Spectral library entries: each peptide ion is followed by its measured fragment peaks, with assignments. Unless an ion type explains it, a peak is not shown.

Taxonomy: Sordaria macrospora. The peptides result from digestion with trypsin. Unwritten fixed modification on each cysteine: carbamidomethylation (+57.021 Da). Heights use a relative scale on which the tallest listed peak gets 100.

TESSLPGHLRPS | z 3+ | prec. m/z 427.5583
> 102.055, 4% imm E
> 110.071, 5% imm H
> 147.076, 2% int SS-CO
> 155.081, 1% int PG
> 175.071, 3% int SS
> 185.092, 4% y2-H2O+
> 203.103, 34% y2+
> 231.098, 11% b2+
> 292.139, 2% int PGH
> 305.176, 9% y5++
> 333.686, 3% y6++
> 359.202, 3% y3+
> 373.207, 2% y7-H2O++
> 405.223, 2% int LPGH
> 438.758, 3% y8++
> 472.289, 9% y4+
> 525.790, 1% y10++
> 561.327, 3% int PGHLR
> 609.347, 6% y5+
> 666.369, 10% y6+
> 763.420, 100% y7+
> 876.498, 2% y8+
Confidence: 99%